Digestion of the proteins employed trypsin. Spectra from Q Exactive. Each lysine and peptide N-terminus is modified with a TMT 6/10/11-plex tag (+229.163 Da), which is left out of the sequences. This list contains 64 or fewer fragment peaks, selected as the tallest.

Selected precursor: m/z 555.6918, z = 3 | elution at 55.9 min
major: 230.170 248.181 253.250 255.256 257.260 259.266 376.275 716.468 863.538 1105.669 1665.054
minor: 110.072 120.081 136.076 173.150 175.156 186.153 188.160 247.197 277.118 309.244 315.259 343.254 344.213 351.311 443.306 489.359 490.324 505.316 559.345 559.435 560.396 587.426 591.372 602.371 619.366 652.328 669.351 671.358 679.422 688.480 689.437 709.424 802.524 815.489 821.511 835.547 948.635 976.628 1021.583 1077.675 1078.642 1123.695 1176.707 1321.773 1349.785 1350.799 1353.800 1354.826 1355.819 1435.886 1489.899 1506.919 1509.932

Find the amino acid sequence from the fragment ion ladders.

For precursor m/z 555.6918 and charge 3+: neutral mass 1664.054 Da.

y series, reading in from the C-terminus, initial value water plus a proton (19.018):
y1 376.275: +357.257 = K(+229.16)
y2 489.359: +113.084 = L/I
y3 560.396: +71.037 = A
y4 689.437: +129.041 = E
y5 802.524: +113.087 = L/I
y7 1078.642: +276.118 = a mass that would fit E + F
Gap between the last y ion and the whole peptide (MH+): 586.42 = K(+229.16) with the terminal +229.16

The b ions, taken from the N-terminus, build up from a proton (1.007):
b1 587.426: +586.419 = K(+229.16) with the terminal +229.16
b2 716.468: +129.042 = E
b3 863.538: +147.070 = F
b4 976.628: +113.090 = L/I
b5 1105.669: +129.041 = E
b6 1176.707: +71.038 = A
Going from the last b ion to the whole peptide (MH+ minus water): 470.34 = a mass that would fit K(+229.16) + L/I

Calculated mass 1664.048 Da; matched peptide KEFIEALK. Caveat: nothing in these steps tells L from I.

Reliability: high
Interpreted peaks: 376.275 [y1]; 489.359 [y2]; 560.396 [y3]; 689.437 [y4]; 802.524 [y5]; 1078.642 [y7]; 587.426 [b1]; 716.468 [b2]; 863.538 [b3]; 976.628 [b4]; 1105.669 [b5]; 1176.707 [b6]; 559.435 [a1]; 688.480 [a2]; 835.547 [a3]; 1077.675 [a5]; 1665.054 [precursor]; 120.081 [Imm-F]; 230.170 [whole tag]